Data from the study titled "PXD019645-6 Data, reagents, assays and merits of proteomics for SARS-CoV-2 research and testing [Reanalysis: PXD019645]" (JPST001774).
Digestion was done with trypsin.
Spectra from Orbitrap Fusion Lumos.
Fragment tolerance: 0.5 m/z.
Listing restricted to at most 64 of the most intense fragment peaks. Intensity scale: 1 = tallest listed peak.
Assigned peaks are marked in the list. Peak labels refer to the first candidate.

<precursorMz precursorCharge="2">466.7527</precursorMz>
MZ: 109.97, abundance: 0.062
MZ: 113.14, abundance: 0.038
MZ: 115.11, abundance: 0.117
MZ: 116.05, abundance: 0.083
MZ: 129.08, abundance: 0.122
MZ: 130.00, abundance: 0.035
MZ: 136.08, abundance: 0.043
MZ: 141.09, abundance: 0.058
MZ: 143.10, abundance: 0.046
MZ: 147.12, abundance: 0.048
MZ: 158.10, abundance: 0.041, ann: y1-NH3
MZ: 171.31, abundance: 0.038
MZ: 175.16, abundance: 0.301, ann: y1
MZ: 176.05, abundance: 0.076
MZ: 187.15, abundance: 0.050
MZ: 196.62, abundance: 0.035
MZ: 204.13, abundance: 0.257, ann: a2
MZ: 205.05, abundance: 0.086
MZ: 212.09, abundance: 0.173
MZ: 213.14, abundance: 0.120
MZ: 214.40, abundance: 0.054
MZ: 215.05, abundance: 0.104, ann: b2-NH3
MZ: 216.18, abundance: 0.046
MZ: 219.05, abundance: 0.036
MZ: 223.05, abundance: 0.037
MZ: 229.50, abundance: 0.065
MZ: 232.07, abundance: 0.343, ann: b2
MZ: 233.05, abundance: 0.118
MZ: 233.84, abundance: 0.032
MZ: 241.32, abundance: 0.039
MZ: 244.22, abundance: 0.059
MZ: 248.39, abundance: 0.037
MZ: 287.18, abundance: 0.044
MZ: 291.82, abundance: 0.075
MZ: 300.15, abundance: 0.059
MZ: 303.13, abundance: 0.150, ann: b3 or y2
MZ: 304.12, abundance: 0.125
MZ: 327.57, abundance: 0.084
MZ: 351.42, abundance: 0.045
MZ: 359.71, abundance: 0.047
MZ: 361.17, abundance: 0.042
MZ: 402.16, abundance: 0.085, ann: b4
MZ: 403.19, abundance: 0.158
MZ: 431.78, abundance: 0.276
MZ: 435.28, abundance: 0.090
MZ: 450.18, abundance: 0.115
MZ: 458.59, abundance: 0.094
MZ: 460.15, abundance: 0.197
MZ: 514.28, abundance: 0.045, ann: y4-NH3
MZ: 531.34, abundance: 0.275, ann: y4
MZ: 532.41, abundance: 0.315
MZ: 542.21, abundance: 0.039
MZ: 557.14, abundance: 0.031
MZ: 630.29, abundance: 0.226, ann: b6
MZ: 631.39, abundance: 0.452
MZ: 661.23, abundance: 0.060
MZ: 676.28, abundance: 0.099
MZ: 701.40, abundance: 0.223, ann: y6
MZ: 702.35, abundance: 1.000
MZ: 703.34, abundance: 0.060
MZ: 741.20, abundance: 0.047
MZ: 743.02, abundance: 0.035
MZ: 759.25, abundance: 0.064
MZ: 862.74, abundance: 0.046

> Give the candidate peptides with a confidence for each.
AC(+57.02)AVEVKR
Conf.: almost certain